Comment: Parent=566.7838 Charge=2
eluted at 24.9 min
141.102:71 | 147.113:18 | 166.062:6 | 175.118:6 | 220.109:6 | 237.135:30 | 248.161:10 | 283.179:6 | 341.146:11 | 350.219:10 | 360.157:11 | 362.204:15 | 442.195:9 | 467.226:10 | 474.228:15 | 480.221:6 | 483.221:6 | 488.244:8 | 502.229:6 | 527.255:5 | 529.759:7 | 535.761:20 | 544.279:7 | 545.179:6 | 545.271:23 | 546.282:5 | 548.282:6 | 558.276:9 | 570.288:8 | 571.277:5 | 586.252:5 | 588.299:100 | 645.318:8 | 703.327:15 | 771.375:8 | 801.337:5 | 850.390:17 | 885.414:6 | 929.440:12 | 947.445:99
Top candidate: (+57.02)-KPFDPENTK, 0.70; alternatively K(+57.02)PFDPENTK, 0.20
These differ only in where the modification sits.
Protein match: Alpha-1-antitrypsin 1-5 (Serpina1e, Q00898); Residues: 214-222
Fragment ions (first sequence): y1+ at 147.11; y2+ at 248.16; b2+ at 283.18; int(PEN) at 341.15; int(PFD) at 360.16; y3+ at 362.20; int(PENT) at 442.20; y8++ at 474.23; b4-H2O+ at 527.26; b4+ at 545.27; parent-NH3++ at 558.28; y5-H2O+ at 570.29; y5-NH3+ at 571.28; int(PFDPE) at 586.25; y5+ at 588.30; y6+ at 703.33; b6+ at 771.38; y7+ at 850.39; b7+ at 885.41; y8-H2O+ at 929.44; y8+ at 947.45

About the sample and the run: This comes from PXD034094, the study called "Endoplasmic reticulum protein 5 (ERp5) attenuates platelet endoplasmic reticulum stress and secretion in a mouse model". The biological material was derived from Mus musculus. Conditions of this sample: genotype: wild type; material: platelet releasate; treatment: thrombin 0.5 U/ml; time: 5 min; sex: male. Protease: trypsin. The peptide ions were fragmented by HCD; the mass spectrometer was Q Exactive HF.